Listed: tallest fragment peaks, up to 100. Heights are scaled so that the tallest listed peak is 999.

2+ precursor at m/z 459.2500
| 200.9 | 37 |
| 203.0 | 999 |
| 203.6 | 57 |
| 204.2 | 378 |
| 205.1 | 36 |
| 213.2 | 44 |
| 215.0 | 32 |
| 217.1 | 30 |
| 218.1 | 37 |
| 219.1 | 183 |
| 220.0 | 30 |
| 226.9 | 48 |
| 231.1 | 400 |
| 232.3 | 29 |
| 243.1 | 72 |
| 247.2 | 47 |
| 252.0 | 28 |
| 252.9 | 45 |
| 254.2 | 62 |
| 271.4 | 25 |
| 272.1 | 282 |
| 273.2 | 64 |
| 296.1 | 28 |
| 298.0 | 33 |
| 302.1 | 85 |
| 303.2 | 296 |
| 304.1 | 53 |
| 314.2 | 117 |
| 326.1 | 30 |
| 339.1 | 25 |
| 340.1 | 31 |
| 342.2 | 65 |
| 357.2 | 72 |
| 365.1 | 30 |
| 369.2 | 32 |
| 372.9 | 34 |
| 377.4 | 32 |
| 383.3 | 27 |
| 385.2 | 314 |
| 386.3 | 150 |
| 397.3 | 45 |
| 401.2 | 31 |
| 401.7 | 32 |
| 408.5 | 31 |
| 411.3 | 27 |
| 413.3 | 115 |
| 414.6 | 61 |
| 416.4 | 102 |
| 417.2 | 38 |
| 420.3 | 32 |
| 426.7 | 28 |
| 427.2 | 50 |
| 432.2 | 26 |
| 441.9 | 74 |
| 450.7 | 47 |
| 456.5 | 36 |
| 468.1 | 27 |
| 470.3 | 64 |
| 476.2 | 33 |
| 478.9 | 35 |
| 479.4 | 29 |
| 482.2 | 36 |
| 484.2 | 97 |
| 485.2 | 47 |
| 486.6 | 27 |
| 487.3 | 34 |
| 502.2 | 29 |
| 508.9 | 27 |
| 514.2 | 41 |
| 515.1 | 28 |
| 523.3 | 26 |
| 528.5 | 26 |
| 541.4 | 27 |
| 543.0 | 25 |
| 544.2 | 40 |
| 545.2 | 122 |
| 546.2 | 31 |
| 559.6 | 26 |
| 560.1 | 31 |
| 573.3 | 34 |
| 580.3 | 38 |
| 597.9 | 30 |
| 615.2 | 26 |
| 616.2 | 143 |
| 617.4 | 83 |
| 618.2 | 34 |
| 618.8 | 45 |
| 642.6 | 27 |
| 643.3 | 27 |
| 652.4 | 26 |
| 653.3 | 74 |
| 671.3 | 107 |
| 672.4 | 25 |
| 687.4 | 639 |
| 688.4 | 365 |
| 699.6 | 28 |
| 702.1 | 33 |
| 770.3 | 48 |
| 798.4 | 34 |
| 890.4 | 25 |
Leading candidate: TEAAELVGK
Conf.: 99%
Formula: C39H68N10O15 | Calculated mass: 916.4866 Da | Precursor error: -1.2 ppm | Measured neutral mass: 916.485 Da | Order taken from the database: T1-E2, G8-K9
Assignments: 203.0 = a2; 204.2 = y2; 213.2 = b2-H2O; 231.1 = b2; 302.1 = b3; 303.2 = y3; 416.4 = y4; 484.2 = b5-H2O; 502.2 = b5; 545.2 = y5; 546.2 = y5 13C; 615.2 = b6; 616.2 = y6; 687.4 = y7; 688.4 = y7 13C; 798.4 = y8-H2O

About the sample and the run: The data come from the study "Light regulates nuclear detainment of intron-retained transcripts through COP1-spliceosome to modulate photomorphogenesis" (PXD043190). Sample origin: Arabidopsis thaliana. Experimental condition: genotype: DCS5 overexpression (YFP tag); treatment: immunoprecipitation bait DCS5 (YFP tag). The enzyme used for digestion was trypsin. Spectra were acquired by HCD fragmentation; the instrument was Orbitrap Fusion. Fragment masses are of low resolution, good to about 0.5 m/z.